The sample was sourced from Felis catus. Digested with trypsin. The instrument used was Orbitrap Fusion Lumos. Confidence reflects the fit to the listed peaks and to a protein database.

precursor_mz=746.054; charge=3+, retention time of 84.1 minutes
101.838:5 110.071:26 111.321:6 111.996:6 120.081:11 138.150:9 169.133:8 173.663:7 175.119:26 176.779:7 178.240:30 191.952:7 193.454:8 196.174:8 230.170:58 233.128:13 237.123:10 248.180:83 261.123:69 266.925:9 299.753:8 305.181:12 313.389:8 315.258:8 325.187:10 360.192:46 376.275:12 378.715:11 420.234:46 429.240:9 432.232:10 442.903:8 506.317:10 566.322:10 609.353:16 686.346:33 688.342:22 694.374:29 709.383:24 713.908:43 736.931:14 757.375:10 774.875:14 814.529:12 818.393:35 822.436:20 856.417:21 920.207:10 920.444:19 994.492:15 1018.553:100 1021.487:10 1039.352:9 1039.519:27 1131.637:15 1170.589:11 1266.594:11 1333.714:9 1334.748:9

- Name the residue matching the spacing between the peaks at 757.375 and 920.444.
  The separation is 163.069, consistent with tyrosine (Y) at residue mass 163.063.

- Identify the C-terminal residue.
  Arginine, symbol R.

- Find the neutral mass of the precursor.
  Evaluating 3 × (m/z − 1.00728) gives 2235.140 Da.

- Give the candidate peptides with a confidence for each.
  [TMT6plex]-LHEFTISGTTYAPEGEVR
Estimated probability: 99%

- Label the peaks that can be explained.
  110.071 (immonium H), 120.081 (immonium F), 175.119 (y1+), 230.170 (cleaved tag), 305.181 (b3++), 315.258 (a1+), 378.715 (b4++), 420.234 (b5-H2O++), 429.240 (b5++), 609.353 (b3+), 686.346 (y6+), 757.375 (y7+), 920.444 (y8+), 1021.487 (y9+), 1266.594 (y12+)

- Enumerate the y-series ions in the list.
  y1, y6, y7, y8, y9 and y12.

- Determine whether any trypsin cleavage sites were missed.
  Zero.